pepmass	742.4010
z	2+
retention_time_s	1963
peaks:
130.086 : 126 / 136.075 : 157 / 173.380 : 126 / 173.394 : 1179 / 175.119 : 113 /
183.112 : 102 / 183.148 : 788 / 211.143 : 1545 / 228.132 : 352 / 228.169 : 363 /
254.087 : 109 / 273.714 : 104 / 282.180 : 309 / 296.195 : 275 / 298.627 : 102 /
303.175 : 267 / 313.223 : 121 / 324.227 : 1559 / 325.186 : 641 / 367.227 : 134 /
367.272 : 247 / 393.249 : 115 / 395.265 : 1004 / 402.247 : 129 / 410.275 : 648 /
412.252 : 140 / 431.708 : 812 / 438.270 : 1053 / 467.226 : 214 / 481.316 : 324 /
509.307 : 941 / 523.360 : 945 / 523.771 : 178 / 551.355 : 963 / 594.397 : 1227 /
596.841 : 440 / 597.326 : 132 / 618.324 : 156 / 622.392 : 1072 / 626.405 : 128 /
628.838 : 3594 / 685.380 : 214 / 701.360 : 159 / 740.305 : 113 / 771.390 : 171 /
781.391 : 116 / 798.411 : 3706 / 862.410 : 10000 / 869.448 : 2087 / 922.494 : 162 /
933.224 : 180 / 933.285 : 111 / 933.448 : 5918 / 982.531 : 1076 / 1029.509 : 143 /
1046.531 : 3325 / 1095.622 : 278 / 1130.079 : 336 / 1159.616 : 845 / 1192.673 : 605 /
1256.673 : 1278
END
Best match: GGLPLLAPM[+15.9949]SEVAGR [0.99]
Modifications: oxidation on M9 | Chemical formula: C64H110N18O20S | Monoisotopic mass: 1482.7864 Da | Explained intensity: 89% | Backbone bonds with an ion: 10 of 14 | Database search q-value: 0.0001 | Species: Ferrimicrobium acidiphilum | Residues whose order the peaks leave open: P8-M9, S10-E11, A13-G14
Interpreted peaks:
  175.119 y1
  303.175 y3
  402.247 y4
  618.324 y6
  862.410 y8
  431.708 y8 2+
  933.448 y9
  467.226 y9 2+
  1046.531 y10
  523.771 y10 2+
  1159.616 y11
  1256.673 y12
  628.838 y12 2+
  685.380 y13 2+
  228.132 b3
  325.186 b4
  438.270 b5
  551.355 b6
  622.392 b7
  701.360 y7-CH4SO
  798.411 y8-CH4SO
  869.448 y9-CH4SO
  982.531 y10-CH4SO
  1029.509 y10-NH3
  1095.622 y11-CH4SO
  1192.673 y12-CH4SO
  596.841 y12-CH4SO 2+
  410.275 a5
  523.360 a6
  594.397 a7
  183.148 int(LP-CO)
  211.143 int(LP)
  282.180 int(LAP)
  324.227 int(LPL)
  395.265 int(PLLA)

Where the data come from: The biological source of the sample is Ferrimicrobium acidiphilum DSM 19497. The study asks which respiratory proteins let the acidophilic actinobacterium Ferrimicrobium acidiphilum oxidise extracellular ferrous iron, combining in situ absorbance kinetics on intact cells with genomic and proteomic analysis. For the proteome, a single cell pellet was digested and fractionated offline into 12 fractions, each analysed by LC-MS/MS. Recorded for this sample: run type: fraction series; strain: DSM 19497; material: cells; fraction: basic reverse phase fraction 11. The protein sample was treated with trypsin for digestion. MS instrument: Orbitrap Fusion | fragmentation: HCD.